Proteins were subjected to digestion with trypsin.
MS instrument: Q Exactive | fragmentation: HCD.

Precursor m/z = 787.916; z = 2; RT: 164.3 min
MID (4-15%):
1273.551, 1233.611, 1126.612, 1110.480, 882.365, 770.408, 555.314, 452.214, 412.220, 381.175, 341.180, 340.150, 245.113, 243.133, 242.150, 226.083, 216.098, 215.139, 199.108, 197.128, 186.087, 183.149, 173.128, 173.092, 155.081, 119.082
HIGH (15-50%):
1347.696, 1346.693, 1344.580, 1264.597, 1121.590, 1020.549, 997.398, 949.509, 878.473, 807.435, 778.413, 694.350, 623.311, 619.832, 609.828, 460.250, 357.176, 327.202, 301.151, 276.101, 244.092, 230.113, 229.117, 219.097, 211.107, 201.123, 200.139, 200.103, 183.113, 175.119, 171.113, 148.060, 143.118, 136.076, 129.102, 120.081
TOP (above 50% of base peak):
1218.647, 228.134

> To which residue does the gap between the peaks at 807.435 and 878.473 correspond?
The gap is 71.038, which matches alanine (A), residue mass 71.037.

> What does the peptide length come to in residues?
The peptide has 15 residues.

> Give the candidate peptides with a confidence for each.
INEPTAAALAYGLDR
Confidence in the match: very strong
Next best: nothing close

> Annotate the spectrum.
[(136.076, "immonium Y"), (143.118, "internal-GL-CO"), (155.081, "internal-TA-H2O"), (171.113, "internal-GL"), (173.092, "internal-TA"), (175.119, "y1"), (199.108, "internal-PT"), (200.139, "a2"), (201.123, "internal-LD-CO"), (211.107, "b2-NH3"), (216.098, "internal-NE-CO"), (226.083, "internal-NE-H2O"), (228.134, "b2"), (229.117, "internal-LD"), (244.092, "internal-NE"), (327.202, "internal-AAAL"), (340.150, "b3-NH3"), (341.180, "internal-PTAA"), (357.176, "b3"), (412.220, "internal-PTAAA"), (460.250, "y4"), (609.828, "y12++"), (623.311, "y5"), (694.350, "y6"), (807.435, "y7"), (878.473, "y8"), (949.509, "y9"), (1020.549, "y10"), (1121.590, "y11"), (1218.647, "y12"), (1347.696, "y13")]